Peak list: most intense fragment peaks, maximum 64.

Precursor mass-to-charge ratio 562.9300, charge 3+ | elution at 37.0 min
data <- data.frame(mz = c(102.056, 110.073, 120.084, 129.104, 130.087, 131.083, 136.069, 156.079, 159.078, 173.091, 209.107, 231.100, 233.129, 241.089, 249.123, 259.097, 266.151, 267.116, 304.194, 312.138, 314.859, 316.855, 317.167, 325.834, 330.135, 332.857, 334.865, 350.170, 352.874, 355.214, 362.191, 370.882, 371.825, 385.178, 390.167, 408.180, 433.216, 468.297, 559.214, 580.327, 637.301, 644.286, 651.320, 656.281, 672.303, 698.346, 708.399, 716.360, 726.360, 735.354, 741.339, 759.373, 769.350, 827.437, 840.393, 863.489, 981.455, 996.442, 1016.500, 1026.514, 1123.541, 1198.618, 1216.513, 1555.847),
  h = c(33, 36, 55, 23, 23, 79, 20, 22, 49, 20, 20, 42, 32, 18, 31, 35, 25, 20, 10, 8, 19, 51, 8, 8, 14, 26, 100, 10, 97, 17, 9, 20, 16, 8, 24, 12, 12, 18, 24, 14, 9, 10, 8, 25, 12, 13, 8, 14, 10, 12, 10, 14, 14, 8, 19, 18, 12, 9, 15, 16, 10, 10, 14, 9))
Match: SAEEFPYEEHLAHK
ID confidence: 90%
Close rivals: none found
Formula: C76H107N19O25 | Theoretical neutral mass: 1685.7686 Da | Precursor mass error: -0.2 ppm | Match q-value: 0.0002 | From protein: 2-methylcitrate dehydratase 2 (prpD2, Q8NSL3) | Neutral mass: 1685.768 Da | Order not shown by the fragments: S1-A2, E3-F5, Y7-H10, A12-K14
Annotated peaks:
a2: 131.08
imm F: 120.08
b2: 159.08
imm H: 110.07
imm E: 102.06
y1-NH3: 130.09
y1-H2O: 129.10
y4: 468.30
y3: 355.21
y8: 1026.51
y9: 1123.54

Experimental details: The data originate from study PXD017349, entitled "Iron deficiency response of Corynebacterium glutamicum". organism=Corynebacterium glutamicum ATCC 13032. Experimental condition: strain: ATCC 13032; genotype: wild type; material: cells; medium: glucose minimal medium; time: late exponential phase; treatment: regular iron; dose: 36 µM iron. Proteolysis was carried out with trypsin. Analysis was carried out on TripleTOF 6600.